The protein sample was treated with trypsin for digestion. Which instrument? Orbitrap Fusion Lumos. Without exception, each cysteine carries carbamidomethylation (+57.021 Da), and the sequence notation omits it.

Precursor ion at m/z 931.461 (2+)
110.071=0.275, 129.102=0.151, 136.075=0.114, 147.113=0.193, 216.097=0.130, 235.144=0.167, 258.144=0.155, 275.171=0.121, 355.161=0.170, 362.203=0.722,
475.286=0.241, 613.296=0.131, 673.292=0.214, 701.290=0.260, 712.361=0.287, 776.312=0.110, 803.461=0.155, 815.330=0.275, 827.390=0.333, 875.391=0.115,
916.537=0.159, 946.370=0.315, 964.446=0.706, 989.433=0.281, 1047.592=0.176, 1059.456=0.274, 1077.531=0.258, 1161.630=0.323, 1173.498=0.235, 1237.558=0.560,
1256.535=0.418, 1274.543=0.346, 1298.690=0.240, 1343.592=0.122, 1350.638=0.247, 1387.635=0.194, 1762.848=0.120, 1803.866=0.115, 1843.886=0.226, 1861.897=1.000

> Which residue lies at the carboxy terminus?
Lysine (K)

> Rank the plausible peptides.
* VYDDAHNMLNTLISQK, near certain, 99%

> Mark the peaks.
110.071  imm H
129.102  y1-H2O
136.075  imm Y
147.113  y1
216.097  int NT
235.144  a2
258.144  y2-NH3
275.171  y2
362.203  y3
475.286  y4
673.292  a6
701.290  b6
803.461  y7
815.330  b7
916.537  y8
946.370  b8
1047.592  y9
1059.456  b9
1161.630  y10
1173.498  b10
1256.535  b11-H2O
1274.543  b11
1298.690  y11
1387.635  b12
1762.848  y15

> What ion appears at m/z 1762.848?
Ion y15 is the peak at m/z 1762.848: the last 15 residues (YDDAHNMLNTLISQK), charge 1+.

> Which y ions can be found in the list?
y1, y2, y3, y4, y7, y8, y9, y10, y11 and y15.

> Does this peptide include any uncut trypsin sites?
No site was missed.